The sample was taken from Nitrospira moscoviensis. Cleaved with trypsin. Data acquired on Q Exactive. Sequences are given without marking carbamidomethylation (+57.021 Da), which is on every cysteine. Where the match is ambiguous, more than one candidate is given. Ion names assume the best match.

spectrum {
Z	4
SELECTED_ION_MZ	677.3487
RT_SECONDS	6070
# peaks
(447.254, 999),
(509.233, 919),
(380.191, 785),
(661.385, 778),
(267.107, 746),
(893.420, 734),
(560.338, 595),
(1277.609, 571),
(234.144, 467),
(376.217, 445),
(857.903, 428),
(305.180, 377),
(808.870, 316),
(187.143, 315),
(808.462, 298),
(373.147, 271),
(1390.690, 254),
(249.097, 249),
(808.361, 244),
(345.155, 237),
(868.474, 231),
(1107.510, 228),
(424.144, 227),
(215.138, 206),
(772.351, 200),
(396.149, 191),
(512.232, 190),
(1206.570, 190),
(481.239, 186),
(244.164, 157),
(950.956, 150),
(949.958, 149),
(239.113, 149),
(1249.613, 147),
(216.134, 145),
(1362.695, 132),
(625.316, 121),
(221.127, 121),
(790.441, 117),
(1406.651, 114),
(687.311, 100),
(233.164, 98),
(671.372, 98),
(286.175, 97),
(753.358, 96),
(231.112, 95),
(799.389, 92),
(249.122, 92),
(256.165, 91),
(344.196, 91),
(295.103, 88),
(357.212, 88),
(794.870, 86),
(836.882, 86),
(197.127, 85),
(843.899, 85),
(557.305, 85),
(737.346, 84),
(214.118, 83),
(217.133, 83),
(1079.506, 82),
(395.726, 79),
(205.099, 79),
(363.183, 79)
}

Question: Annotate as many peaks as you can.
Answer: 214.12 (internal AAA), 215.14 (a2), 216.13 (y2-H2O), 221.13 (internal FT-CO), 231.11 (internal FT-H2O), 234.14 (y2), 239.11 (internal EH-CO), 249.10 (internal EH-H2O), 249.12 (internal FT), 256.17 (internal IAA), 267.11 (internal EH), 286.18 (internal TIA), 305.18 (y3), 357.21 (internal TIAA), 376.22 (y4), 380.19 (b3), 395.73 (y8-H2O++), 396.15 (internal EHE), 447.25 (y5), 481.24 (a4), 509.23 (b4), 560.34 (y6), 661.39 (y7), 753.36 (b6), 790.44 (y8-H2O), 857.90 (b14++), 893.42 (b15++), 949.96 (b16++)

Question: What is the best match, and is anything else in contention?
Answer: {"IEHEPFYAEVRDEVALFTIAAASK": "near certain, 99%"}

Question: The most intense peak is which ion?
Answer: m/z 447.254 corresponds to y5, i.e. the last 5 residues (AAASK), charge 1+.

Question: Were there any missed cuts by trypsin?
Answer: 1 missed: after R11.

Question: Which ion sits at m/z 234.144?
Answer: The peak at m/z 234.144 is assigned to y2, which represents the last 2 residues (SK), charge 1+.

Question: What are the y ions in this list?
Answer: y2, y3, y4, y5, y6 and y7.